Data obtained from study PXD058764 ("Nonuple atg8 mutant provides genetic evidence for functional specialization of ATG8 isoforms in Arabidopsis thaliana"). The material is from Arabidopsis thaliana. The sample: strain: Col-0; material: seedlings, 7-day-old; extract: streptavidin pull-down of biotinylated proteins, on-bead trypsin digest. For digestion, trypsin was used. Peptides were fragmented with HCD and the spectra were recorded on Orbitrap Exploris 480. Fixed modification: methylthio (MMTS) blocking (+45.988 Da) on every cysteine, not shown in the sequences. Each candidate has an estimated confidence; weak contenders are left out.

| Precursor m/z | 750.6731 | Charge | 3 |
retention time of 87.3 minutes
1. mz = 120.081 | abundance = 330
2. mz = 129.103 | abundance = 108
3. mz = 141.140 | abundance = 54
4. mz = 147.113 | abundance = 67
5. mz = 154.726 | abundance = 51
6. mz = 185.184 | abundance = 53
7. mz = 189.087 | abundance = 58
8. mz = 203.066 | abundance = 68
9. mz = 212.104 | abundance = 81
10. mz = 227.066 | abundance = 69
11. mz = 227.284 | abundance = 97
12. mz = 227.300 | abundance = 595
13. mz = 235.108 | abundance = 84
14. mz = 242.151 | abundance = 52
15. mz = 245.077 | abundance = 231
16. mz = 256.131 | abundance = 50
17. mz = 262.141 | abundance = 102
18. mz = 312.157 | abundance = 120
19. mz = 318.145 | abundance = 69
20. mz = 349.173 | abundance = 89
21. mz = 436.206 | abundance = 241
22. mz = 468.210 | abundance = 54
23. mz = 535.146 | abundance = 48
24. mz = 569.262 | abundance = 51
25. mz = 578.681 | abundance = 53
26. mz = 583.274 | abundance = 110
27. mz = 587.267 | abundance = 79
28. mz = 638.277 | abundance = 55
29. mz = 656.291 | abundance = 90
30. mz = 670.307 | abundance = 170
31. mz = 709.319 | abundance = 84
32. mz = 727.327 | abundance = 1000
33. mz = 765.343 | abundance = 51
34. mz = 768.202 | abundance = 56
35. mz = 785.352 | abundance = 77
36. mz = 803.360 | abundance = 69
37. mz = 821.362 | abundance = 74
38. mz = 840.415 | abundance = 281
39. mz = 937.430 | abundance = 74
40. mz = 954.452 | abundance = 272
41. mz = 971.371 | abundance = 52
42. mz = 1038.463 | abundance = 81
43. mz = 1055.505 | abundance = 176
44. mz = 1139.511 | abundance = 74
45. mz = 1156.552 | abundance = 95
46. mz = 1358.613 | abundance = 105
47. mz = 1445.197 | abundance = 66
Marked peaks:
147.11 → y1 +K
262.14 → y2 +D
349.17 → y3 +S
436.21 → y4 +S
583.27 → y5 +F
670.31 → y6 +S
727.33 → y7 +G
840.42 → y8 +L
954.45 → y9 +N
1055.51 → y10 +T
1156.55 → y11 +T
1358.61 → y13 +SD
245.08 → b2 +ED
587.27 → b5 +IQT
821.36 → b7 +SF
129.10 → y1-18
709.32 → y7-18
937.43 → y9-17
227.07 → b2-18
468.21 → b4-18
569.26 → b5-18
656.29 → b6-18
803.36 → b7-18
189.09 → TS internal
203.07 → SD internal
235.11 → SF internal
242.15 → IQ internal
120.08 → imm. F
Top hit: EDIQTSFASDTTNLGSFSSDK
ID confidence: 99%
Chemical formula: C94H144N24O40
Mass error: +0.1 ppm
Cleavages seen: 15 of 20
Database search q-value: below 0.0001
Residues whose order the peaks leave open: E1-D2, I3-T5, S6-F7, S9-D10